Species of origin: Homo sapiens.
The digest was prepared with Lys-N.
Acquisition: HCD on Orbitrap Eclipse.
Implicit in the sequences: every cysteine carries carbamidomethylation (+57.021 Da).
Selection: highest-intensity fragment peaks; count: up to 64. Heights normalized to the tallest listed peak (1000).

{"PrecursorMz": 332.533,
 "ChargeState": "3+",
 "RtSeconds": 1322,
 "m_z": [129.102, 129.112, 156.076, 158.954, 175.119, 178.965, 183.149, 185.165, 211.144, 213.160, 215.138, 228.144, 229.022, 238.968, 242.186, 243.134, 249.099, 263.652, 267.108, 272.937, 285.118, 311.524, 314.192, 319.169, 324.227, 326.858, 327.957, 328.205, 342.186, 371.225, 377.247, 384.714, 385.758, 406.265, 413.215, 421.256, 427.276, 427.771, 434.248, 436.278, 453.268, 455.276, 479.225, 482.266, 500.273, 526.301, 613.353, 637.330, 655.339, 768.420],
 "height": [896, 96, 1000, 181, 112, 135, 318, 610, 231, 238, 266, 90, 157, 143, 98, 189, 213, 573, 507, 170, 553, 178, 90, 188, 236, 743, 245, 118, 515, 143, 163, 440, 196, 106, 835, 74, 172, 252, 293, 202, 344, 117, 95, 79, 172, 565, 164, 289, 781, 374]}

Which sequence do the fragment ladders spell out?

With m/z 332.533 and charge 3+, the precursor has a neutral mass of 994.577 Da.

y series (read from the C-terminus; start 19.018, water plus a proton):
y1 156.076: +137.058 = H
y2 285.118: +129.042 = E
y3 413.215: +128.097 = K
y4 526.301: +113.086 = L/I
y5 655.339: +129.038 = E
y6 768.420: +113.081 = L/I
The gap from the last y ion to the whole peptide (MH+) is 227.16, which corresponds to tentatively K + V, order unknown

Sequence with mass gaps: [gap 227.16]LELKEH. Each L may be isoleucine.

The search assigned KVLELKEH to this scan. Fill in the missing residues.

Gap 227.16 -> KV (227.163)
Whole peptide: calculated 994.581 Da, measured 994.577.

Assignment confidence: almost certain
Peak annotations:
ion	m/z
y1	156.076
internal VL-28	185.165
b2-17	211.144
internal VL	213.160
internal LE-28	215.138
internal LK	242.186
internal LE	243.134
y4^2	263.652
y2-18	267.108
y2	285.118
y5-18^2	319.169
b3-17	324.227
p-17^3	326.858
internal ELK	371.225
y6^2	384.714
y3	413.215
y7^2	434.248
b4-17	453.268
internal ELKE	500.273
y4	526.301
y5-18	637.330
y5	655.339
y6	768.420